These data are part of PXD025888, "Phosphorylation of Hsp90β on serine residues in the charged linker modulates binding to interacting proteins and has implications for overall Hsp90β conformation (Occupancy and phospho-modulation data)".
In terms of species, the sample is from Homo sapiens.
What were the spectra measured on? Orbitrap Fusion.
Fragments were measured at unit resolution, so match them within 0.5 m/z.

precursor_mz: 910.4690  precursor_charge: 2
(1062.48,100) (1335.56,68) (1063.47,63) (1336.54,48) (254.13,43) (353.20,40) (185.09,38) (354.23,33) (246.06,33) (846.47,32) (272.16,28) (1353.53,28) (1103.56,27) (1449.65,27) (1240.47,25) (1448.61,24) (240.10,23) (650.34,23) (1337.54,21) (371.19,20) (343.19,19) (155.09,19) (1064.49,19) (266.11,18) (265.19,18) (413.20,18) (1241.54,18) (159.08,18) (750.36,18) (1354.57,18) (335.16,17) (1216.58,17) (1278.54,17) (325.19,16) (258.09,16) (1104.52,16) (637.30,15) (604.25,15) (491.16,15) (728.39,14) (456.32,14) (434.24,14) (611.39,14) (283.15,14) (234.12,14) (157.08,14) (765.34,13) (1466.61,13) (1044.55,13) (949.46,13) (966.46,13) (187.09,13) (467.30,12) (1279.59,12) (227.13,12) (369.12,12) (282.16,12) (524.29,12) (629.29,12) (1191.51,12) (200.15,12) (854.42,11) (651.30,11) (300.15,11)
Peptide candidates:
* MNMNILHQEELIAQK[+8.0142] 99%
PTMs: a heavy SILAC label on K15
Chemical formula: C71[13C]6H130N20[15N]2O24S2
Calculated monoisotopic mass: 1818.9212 Da
Error: +1.2 ppm
Species: Homo sapiens
Residues the ladder does not order: M1-N2, M3-N4, Q8-E10
Assigned peaks:
y1	155.09
y2	283.15
y3	354.23
y4	467.30
y8	966.46
y9	1103.56
y10	1216.58
b2	246.06
b4	491.16
b5	604.25
b7	854.42
b10	1240.47
b11	1353.53
b12	1466.61
y2-H2O	265.19
y2-NH3	266.11
y8-NH3	949.46
b11-H2O	1335.56
b12-H2O	1448.61
b12-NH3	1449.65
y9 iso1	1104.52
b10 iso1	1241.54
b11-H2O iso1	1336.54
b11 iso1	1354.57